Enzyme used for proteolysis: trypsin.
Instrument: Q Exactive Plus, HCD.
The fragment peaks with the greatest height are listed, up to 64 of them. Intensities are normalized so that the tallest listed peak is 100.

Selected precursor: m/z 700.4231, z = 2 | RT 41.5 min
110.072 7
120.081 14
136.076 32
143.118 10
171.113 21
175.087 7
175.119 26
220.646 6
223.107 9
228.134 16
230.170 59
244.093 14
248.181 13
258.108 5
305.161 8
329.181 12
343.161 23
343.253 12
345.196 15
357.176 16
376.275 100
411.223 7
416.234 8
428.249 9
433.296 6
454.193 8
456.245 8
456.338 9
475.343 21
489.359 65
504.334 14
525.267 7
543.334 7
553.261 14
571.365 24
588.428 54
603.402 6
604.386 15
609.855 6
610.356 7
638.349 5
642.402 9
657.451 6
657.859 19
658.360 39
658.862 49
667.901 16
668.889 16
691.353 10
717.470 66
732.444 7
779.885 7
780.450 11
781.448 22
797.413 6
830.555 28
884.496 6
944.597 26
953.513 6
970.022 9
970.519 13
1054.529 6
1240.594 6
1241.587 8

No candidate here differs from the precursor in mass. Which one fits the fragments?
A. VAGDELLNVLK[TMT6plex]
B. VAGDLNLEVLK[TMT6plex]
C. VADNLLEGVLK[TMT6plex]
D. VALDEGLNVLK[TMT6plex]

B = VAGDLNLEVLK[TMT6plex]. Matched fragment ions of the b and y series: 6 for A, 10 for B, 4 for C and 4 for D.

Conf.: 0.99
Fragment annotation: {"a_2": 143.118, "b_2": 171.113, "b_3": 228.134, "cleaved tag": 230.170, "int AGD": 244.093, "b_4": 343.161, "int NLE": 357.176, "y_1": 376.275, "a_5": 428.249, "b_5": 456.245, "y_2": 489.359, "b_6-NH3": 553.261, "y_3": 588.428, "y_4": 717.470, "y_5": 830.555, "y_6": 944.597}